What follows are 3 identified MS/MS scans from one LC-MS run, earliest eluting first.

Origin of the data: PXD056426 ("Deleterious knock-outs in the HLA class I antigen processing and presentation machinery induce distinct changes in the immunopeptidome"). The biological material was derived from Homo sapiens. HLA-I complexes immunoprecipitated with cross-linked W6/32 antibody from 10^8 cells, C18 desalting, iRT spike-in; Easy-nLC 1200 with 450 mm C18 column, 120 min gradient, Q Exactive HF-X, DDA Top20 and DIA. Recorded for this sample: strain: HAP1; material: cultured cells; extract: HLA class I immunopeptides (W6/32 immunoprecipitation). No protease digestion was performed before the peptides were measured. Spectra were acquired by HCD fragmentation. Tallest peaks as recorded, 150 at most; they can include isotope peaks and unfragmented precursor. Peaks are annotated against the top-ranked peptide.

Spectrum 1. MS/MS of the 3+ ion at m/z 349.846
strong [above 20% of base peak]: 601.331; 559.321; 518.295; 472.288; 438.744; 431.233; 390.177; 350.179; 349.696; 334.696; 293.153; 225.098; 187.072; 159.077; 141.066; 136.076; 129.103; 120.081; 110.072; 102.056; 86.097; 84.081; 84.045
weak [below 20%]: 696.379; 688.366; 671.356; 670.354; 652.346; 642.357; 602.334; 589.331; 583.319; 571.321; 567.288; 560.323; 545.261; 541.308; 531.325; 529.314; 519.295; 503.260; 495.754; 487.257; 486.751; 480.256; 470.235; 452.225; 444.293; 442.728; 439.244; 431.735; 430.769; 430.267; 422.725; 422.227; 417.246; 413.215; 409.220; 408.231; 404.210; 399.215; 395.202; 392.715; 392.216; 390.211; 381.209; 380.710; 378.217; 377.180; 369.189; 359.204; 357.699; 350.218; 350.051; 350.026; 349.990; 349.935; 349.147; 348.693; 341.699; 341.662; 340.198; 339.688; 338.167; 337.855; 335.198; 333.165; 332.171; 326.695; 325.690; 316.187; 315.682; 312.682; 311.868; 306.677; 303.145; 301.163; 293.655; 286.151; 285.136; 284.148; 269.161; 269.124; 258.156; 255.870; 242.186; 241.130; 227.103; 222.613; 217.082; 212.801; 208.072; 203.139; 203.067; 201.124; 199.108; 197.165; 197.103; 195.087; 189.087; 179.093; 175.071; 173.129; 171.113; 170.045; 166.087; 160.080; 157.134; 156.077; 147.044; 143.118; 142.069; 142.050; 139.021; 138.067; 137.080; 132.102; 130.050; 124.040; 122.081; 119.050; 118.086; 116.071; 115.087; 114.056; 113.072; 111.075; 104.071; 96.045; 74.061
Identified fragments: 166.087 y1+ +F, 303.145 y2+ +H, 390.177 y3+ +S, 503.260 y4+ +I, 380.710 y6++ +RT, 431.233 y7++ +T, 495.754 y8++ +E, 187.072 b2+ +GE, 222.613 b4++ +TR, 285.136 y2-H2O+, 422.227 y7-H2O++, 486.751 y8-H2O++, 159.077 a2+, 359.204 internal-TRT, 472.288 internal-TRTI, 74.061 Imm-T, 84.045 Imm-E-H2O, 86.097 Imm-L/I, 102.056 Imm-E, 110.072 Imm-H, 120.081 Imm-F, 111.075 Imm-H 13C, 160.080 a2+ 13C, 381.209 y6++ 13C, 422.725 y7-H2O++ 13C, 431.735 y7++ 13C, 487.257 y8-H2O++ 13C
Suggested sequence: GETRTISHF, 99%
Calculated mass: 1046.5145 Da
Share of listed intensity explained: 35%
Backbone bonds with an ion: 8 of 8

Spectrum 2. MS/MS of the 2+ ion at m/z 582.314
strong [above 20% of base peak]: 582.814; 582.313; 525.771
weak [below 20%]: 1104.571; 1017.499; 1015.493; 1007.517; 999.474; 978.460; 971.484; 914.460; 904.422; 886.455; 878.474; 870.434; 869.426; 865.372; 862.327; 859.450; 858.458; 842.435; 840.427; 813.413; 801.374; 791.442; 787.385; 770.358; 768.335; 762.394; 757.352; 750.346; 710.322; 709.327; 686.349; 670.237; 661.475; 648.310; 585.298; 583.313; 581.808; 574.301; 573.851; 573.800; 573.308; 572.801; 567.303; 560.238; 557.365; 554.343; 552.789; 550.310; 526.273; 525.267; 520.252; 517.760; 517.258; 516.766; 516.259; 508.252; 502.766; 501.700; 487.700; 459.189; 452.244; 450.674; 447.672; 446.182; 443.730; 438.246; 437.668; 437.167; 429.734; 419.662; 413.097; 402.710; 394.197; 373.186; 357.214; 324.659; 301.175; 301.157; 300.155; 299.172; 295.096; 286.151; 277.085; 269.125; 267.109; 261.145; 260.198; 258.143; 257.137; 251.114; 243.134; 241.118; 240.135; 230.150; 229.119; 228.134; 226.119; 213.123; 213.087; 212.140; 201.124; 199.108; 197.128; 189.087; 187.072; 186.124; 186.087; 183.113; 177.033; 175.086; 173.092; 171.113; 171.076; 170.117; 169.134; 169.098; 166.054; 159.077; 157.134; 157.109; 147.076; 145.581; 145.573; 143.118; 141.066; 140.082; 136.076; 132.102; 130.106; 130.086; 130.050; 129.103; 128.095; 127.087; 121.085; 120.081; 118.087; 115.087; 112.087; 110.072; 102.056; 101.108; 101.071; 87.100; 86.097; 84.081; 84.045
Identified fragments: 132.102 y1+ +L, 261.145 y2+ +E, 791.442 y6+, 878.474 y7+ +S, 1007.517 y8+ +E, 286.151 b2+ +RE, 373.186 b3+ +S, 520.252 b4+ +F, 648.310 b5+ +Q, 324.659 b5++, 402.710 b6++ +R, 452.244 b7++ +V, 516.766 b8++ +E, 243.134 y2-H2O+, 269.125 b2-NH3+, 787.385 b6-NH3+, 394.197 b6-NH3++, 886.455 b7-NH3+, 443.730 b7-NH3++, 1015.493 b8-NH3+, 508.252 b8-NH3++, 573.308 p-H2O++, 573.800 p-NH3++, 582.313 p++, 84.045 Imm-E-H2O, 86.097 Imm-L/I, 101.071 Imm-Q, 102.056 Imm-E, 112.087 Imm-R-NH3, 120.081 Imm-F, 87.100 Imm-L/I 13C, 121.085 Imm-F 13C, 574.301 p-NH3++ 13C, 582.814 p++ 13C, 583.313 p++ 13C2
Suggested sequence: RESFQRVEL, 99%
Calculated mass: 1162.6095 Da
Share of listed intensity explained: 62%
Backbone bonds with an ion: 8 of 8
Probably mixed in: GELDARDLEM[Oxidation], charge 2, m/z 582.76; its peaks: 166.054 y1+, 187.072 b2+, 295.096 y2+, 300.155 b3+, 750.346 y6+, 757.352 b7+, 865.372 y7+, 870.434 b8+, 978.460 y8+, 999.474 b9+

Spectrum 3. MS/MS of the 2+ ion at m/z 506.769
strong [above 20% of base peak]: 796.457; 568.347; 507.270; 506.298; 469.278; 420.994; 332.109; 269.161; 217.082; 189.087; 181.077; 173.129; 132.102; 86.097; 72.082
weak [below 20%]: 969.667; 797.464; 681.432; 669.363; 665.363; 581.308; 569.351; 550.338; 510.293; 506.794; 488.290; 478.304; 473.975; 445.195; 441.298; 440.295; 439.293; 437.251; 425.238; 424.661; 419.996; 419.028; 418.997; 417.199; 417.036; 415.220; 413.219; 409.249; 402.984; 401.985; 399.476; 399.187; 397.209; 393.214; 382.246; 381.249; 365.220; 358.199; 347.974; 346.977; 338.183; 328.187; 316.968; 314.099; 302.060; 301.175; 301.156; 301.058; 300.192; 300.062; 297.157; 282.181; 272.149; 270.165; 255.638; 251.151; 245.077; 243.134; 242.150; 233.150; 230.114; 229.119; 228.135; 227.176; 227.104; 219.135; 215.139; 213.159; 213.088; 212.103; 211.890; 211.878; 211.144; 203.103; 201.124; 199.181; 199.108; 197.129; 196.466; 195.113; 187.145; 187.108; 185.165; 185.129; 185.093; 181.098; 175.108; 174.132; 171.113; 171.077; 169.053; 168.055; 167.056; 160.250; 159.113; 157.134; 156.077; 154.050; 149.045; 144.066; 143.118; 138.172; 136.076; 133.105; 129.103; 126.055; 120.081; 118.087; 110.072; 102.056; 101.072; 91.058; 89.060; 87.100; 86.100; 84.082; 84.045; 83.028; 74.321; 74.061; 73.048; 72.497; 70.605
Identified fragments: 132.102 y1+ +L, 269.161 y2+ +H, 382.246 y3+ +I, 469.278 y4+ +S, 568.347 y5+ +V, 681.432 y6+ +L, 796.457 y7+ +D, 217.082 b2+ +SE, 332.109 b3+ +D, 445.195 b4+ +L, 251.151 y2-H2O+, 550.338 y5-H2O+, 314.099 b3-H2O+, 189.087 a2+, 417.199 a4+, 159.113 internal-VS-CO, 173.129 internal-SI-CO, 185.165 internal-LV-CO, 187.108 internal-VS, 201.124 internal-SI, 213.159 internal-LV, 229.119 internal-DL, 245.077 internal-ED, 282.181 internal-LVS-H2O, 300.192 internal-LVS, 328.187 internal-DLV, 338.183 internal-SIH, 415.220 internal-DLVS, 437.251 internal-VSIH, 72.082 Imm-V, 84.045 Imm-E-H2O, 86.097 Imm-L/I, 102.056 Imm-E, 110.072 Imm-H, 87.100 Imm-L/I 13C, 133.105 y1+ 13C, 174.132 internal-SI-CO 13C, 270.165 y2+ 13C, 569.351 y5+ 13C, 797.464 y7+ 13C
Suggested sequence: SEDLVSIHL, 99%
Calculated mass: 1011.5237 Da
Share of listed intensity explained: 51%
Backbone bonds with an ion: 7 of 8